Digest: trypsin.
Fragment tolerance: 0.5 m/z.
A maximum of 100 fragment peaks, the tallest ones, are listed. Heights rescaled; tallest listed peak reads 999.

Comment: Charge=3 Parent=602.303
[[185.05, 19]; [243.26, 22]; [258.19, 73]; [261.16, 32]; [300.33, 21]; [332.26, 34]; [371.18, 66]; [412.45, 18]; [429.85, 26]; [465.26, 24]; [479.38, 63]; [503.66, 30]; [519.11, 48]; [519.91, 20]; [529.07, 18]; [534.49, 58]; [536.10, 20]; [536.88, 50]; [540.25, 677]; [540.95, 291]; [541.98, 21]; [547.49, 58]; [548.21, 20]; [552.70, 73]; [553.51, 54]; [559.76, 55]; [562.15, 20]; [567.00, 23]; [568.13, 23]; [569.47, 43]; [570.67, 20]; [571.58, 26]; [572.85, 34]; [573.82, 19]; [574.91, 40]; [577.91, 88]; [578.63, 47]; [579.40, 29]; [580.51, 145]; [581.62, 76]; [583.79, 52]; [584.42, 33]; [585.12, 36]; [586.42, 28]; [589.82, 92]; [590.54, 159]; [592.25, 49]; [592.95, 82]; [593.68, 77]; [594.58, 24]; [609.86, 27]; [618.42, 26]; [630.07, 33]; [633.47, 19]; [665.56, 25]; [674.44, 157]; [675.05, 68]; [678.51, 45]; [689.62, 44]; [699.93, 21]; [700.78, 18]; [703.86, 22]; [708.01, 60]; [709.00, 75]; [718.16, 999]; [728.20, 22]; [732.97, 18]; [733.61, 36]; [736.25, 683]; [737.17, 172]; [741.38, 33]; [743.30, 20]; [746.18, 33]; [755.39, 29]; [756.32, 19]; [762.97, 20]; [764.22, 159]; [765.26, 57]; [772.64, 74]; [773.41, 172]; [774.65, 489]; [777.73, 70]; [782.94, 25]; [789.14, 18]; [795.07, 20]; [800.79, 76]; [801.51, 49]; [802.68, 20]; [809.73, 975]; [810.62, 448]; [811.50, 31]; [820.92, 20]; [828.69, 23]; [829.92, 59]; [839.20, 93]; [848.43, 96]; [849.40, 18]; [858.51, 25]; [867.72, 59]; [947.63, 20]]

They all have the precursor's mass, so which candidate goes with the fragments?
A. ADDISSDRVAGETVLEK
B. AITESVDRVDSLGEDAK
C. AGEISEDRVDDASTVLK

Answer: C, AGEISEDRVDDASTVLK.

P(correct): 99%
What each peak is:
547.49 → y5
618.42 → y6 +A
848.43 → y8 +DD
947.63 → y9 +V
674.44 → y12^2 +EDR
718.16 → y13^2 +S
774.65 → y14^2 +I
839.20 → y15^2 +E
258.19 → b3 +AGE
371.18 → b4 +I
773.41 → b15^2
764.22 → b15-H2O^2
849.40 → y8+i